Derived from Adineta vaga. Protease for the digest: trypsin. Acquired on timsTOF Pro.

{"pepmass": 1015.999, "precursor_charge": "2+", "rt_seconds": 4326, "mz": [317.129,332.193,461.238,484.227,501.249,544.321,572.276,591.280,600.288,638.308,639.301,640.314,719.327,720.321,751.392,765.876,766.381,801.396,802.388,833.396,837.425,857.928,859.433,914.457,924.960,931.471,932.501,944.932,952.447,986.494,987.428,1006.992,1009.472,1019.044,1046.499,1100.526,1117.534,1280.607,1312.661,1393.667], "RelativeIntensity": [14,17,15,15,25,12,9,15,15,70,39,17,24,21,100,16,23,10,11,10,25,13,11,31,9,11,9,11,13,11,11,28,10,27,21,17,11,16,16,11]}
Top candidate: NAMLAHLYADVIEEEGAGK (99%)
Molecular formula: C88H139N23O30S; Calculated mass: 2029.9779 Da; Matched intensity: 67%; Bonds covered: 12 of 18; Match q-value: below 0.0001; Order not shown by the fragments: N1-M3, G16-K19
Labelled peaks:
317.129 → b3
332.193 → y4
461.238 → y5
484.227 → b5-NH3
501.249 → b5
572.276 → y6-H2O
600.288 → b11^2
638.308 → b6
719.327 → y7
751.392 → b7
765.876 → y14^2
766.381 → y14^2+i
801.396 → y15^2
857.928 → y16^2
914.457 → b8
931.471 → y9
1006.992 → precursor-H2O^2
1046.499 → y10
1100.526 → b10
1117.534 → y11
1280.607 → y12
1312.661 → b12
1393.667 → y13